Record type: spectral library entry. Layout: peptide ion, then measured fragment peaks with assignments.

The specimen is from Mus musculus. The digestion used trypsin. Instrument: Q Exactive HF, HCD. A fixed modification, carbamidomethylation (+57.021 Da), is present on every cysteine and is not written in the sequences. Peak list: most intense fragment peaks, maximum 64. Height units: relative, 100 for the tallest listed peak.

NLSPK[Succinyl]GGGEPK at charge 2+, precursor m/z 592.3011
101.071 6
110.071 56
127.087 22
129.102 42 y1-18
130.086 16 y1-17
136.076 8
138.055 13
140.107 5
141.102 7
147.113 24 y1
149.045 6
150.054 11
151.063 15
155.081 6
155.117 12
156.077 5
157.097 17
167.055 7
167.081 7
175.090 10
175.118 10
183.112 27
184.097 59
185.090 12
200.139 91 a2
201.123 11
211.107 26 b2-17
214.052 14
216.747 32
218.059 7
221.084 13
226.155 10 y2-18
228.134 77 b2
239.094 22
244.165 48 y2
249.090 9
256.129 7
262.085 5
272.171 43
284.171 11
285.009 52
298.140 8 b3-17
299.061 21
308.161 6
315.165 16 b3
326.171 8
344.978 5
355.069 100
373.080 6
413.203 5 y4-17
418.993 7
435.222 25 y8^2+
459.254 8
478.737 9 y9^2+
544.272 29 y6
558.323 5
626.278 17 int(PK[Succinyl]GGGE)
669.359 6
695.299 6
713.302 11
769.415 8
772.383 6 y7
869.435 43 y8
956.469 29 y9
Confidence: high

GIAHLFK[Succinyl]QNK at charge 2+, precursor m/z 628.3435
101.072 10 Imm-Q
110.072 100 Imm-H
120.081 47 Imm-F
129.102 87 y1-18
130.086 23 y1-17
136.076 14
143.118 75 a2
147.113 30 y1
150.066 7
157.097 6
157.134 9 int(IA-28)
159.092 7
171.113 40 b2
175.119 16
181.109 21 int(AH-28)
183.113 7
184.097 43
185.129 6 int(IA)
186.124 11
192.077 8
200.139 7
201.124 29
209.105 36 int(AH)
215.139 11
223.155 14 int(HL-28)
226.119 22
228.134 6
229.118 10
242.150 7 b3
244.130 12 y2-17
244.165 19
251.150 23 int(HL)
261.156 34 y2
322.188 19 int(IAH)
337.151 7
351.214 27 a4
357.176 8 int(K[Succinyl]Q)
371.204 14 y3-18
372.187 22 y3-17
376.185 10 int(FK[Succinyl])
379.209 36 b4
389.214 14 y3
457.764 7
464.300 16 a5
485.311 8
489.267 6 b8-18^2+
492.294 28 b5
504.244 6 int(FK[Succinyl]Q)
507.773 28 y7^2+
526.270 7
543.293 13 y8^2+
578.335 12
617.327 18 y4
639.363 14 b6
656.386 7
664.381 8
764.396 33 y5
778.402 7
867.475 9 b7
877.479 31 y6
879.450 6
995.523 6
1014.539 9 y7
1085.566 6 y8
Confidence: high

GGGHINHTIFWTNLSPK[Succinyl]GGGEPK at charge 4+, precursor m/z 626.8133
101.071 17
102.055 12 Imm-E
110.071 35 Imm-H
115.087 12
120.081 73 Imm-F
129.102 87 y1-18
130.065 41
130.086 12 y1-17
133.061 44
136.076 51
147.112 33 y1
157.097 12
159.091 31 Imm-W
159.113 11
166.085 8
168.102 9
173.128 10
175.119 19
183.112 9
183.150 11
184.096 56
185.093 16
185.164 13
199.108 13
201.123 14
215.139 9
216.097 11
216.134 8
217.872 34
218.149 11
226.118 10
226.155 29 y2-18
227.102 14
228.133 8
232.141 13
233.165 9
244.165 100 y2
246.144 10
286.162 10
292.129 10
301.142 8
326.171 17
387.684 12 b8^2+
422.213 8 b5
435.221 43 y8^2+
517.761 9 b10^2+
518.263 12 b10^2+ iso1
544.271 33 y6
547.735 9
571.319 58
576.777 18
610.802 9 b11^2+
652.315 10 b12-18^2+
652.818 13 b12-17^2+
661.318 12 b12^2+
718.350 9 b13^2+
821.467 9
869.436 49 y8
887.445 13 b9
956.465 8 y9
981.408 9
1009.406 20
1026.472 11
1034.513 13 b10
Confidence: high

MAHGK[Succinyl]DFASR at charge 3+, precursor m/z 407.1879
104.053 34 Imm-M
110.071 35 Imm-H
112.087 4 Imm-R-17
116.071 5
120.081 100 Imm-F
129.052 8
129.102 5
130.059 3
130.069 3
136.086 3
136.972 3
158.092 13 y1-17
159.076 3 int(AS)
166.060 3
175.089 7 a2
175.118 37 y1
181.108 11 int(AH-28)
183.112 3
184.096 15
192.076 8
195.088 6 int(HG)
202.117 3
209.103 25 int(AH)
212.114 8
216.284 33
216.310 10
219.111 3 int(FA)
235.107 11 int(DF-28)
245.123 12 y2-17
248.112 3
262.150 49 y2
263.100 4 int(DF)
266.125 3 int(AHG)
273.550 3
283.149 4
301.141 8
304.687 6
315.178 8 y3-18
316.160 4 y3-17
333.187 81 y3
340.143 10 b3
370.650 3 b6^2+
384.144 4
405.188 3
412.178 3
414.191 6
438.206 3
450.720 3
459.232 3
463.232 4 y4-17
480.256 37 y4
496.195 7
500.232 3 y8-18^2+
509.237 6 y8^2+
538.227 7 int(HGK[Succinyl]D)
544.758 4 y9^2+
576.264 3
595.281 21 y5
609.255 4
692.301 3
722.293 5 b6-18
740.300 9 b6
780.393 7
880.414 11 y7
Confidence: high

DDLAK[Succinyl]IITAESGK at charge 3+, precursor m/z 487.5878
101.078 5
110.072 10
119.089 7
120.081 18
121.064 5
129.102 33 y1-18
130.087 10 y1-17
131.118 7
133.086 21
136.076 7
140.143 8
145.097 12 int(TA-28)
147.112 18 y1
165.091 13
173.092 19 int(TA)
175.119 9
177.112 10
184.097 100
185.056 23
186.124 8 y2-18
199.181 7
201.087 5 int(AE)
201.123 12 int(DL-28)
203.066 16 a2
204.134 26 y2
209.116 7
213.087 7
215.139 6 int(IT)
229.119 5 int(DL)
231.061 22 b2
247.130 5
257.113 6
277.216 17
284.123 5 int(TAE-18)
291.166 59 y3
300.155 20 int(AK[Succinyl])
301.141 5
302.137 7 int(TAE)
304.681 8
314.207 12 int(K[Succinyl]I-28)
342.204 13 int(K[Succinyl]I)
344.146 24 b3
344.977 5
359.207 30
373.007 20
376.185 7
401.040 6
402.199 14 y4-18
413.239 19 int(LAK[Succinyl])
415.181 21 b4
420.208 22 y4
432.210 5
471.101 10
471.332 11
491.246 32 y5
528.263 6 int(DLAK[Succinyl])
574.278 6 y6-18
582.309 5
592.293 80 y6
625.283 9 b5-18
643.294 23 b5
705.377 20 y7
732.374 10
818.458 8 y8
Confidence: high